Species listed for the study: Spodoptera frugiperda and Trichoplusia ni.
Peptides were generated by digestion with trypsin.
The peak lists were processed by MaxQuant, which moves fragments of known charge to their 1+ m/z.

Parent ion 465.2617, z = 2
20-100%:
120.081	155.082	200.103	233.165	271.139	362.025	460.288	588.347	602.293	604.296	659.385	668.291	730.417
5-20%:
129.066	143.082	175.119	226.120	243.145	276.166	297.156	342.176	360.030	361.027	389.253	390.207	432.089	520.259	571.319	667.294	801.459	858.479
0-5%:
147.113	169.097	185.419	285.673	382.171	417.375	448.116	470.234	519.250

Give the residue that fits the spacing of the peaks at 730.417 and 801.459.
The observed gap, 71.042, agrees with the residue mass of alanine (A), 71.037.

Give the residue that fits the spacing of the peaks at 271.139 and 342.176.
Gap of 71.037 observed, consistent with residue mass 71.037 for alanine (A).

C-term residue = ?
Arginine [R].

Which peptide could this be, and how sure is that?
AGAAAQALTR (prob. 99%)

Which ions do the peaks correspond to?
y6 at 659.385 | y5 at 588.347 | y7 at 730.417 | b3 at 200.103 | y4 at 460.288 | b4 at 271.139 | b2 at 129.066 | y3 at 389.253 | y5-NH3 at 571.319 | a4 at 243.145 | y8 at 801.459 | y1 at 175.119 | y2 at 276.166 | b5 at 342.176 | y9 at 858.479 | int. AA at 143.082 | y5-H2O(2+) at 285.673 | b6 at 470.234

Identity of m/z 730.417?
That peak, m/z 730.417, is y7: the last 7 residues (AAQALTR), charge 1+.

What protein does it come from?
RNA polymerase II-associated factor 1 homolog (LOC113499830, A0A7E5W6E9, Trichoplusia ni), residues 336 to 345.

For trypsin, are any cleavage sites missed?
No site was missed.